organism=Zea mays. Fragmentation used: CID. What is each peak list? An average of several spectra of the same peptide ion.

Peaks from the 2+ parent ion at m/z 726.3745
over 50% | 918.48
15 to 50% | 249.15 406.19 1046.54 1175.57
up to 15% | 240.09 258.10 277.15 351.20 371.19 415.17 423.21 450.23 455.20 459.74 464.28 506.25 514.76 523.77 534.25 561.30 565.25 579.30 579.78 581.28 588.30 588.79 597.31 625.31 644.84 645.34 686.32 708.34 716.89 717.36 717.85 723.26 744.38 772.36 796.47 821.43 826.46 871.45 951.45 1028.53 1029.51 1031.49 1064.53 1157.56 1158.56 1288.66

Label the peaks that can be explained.
240.09 = internal-EQ-H2O | 249.15 = a2 | 258.10 = internal-EQ | 277.15 = b2 | 351.20 = y3 | 371.19 = internal-LEQ | 406.19 = b3 | 415.17 = internal-EDLG | 455.20 = internal-PLED | 459.74 = y8²⁺ | 464.28 = y4 | 506.25 = a4 | 514.76 = y9-H2O²⁺ | 523.77 = y9²⁺ | 534.25 = b4 | 561.30 = y5-H2O | 579.30 = y5 | 579.78 = y10-NH3²⁺ | 588.30 = y10²⁺ | 588.79 = y10²⁺ iso1 | 625.31 = internal-PLEDLG | 708.34 = y6 | 717.36 = precursor-H2O²⁺ | 717.85 = precursor-NH3²⁺ | 744.38 = b6 | 821.43 = y7 | 918.48 = y8 | 1028.53 = y9-H2O | 1029.51 = y9-NH3 | 1046.54 = y9 | 1157.56 = y10-H2O | 1158.56 = b10 | 1175.57 = y10 | 1288.66 = y11

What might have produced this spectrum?
YLEQPLEDLGFK
Estimated probability: 0.99

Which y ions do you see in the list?
y3, y4, y5, y6, y7, y8, y9, y10 and y11.

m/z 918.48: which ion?
It is y8 at m/z 918.48: the last 8 residues (PLEDLGFK), charge 1+.

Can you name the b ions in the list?
b2, b3, b4, b6 and b10.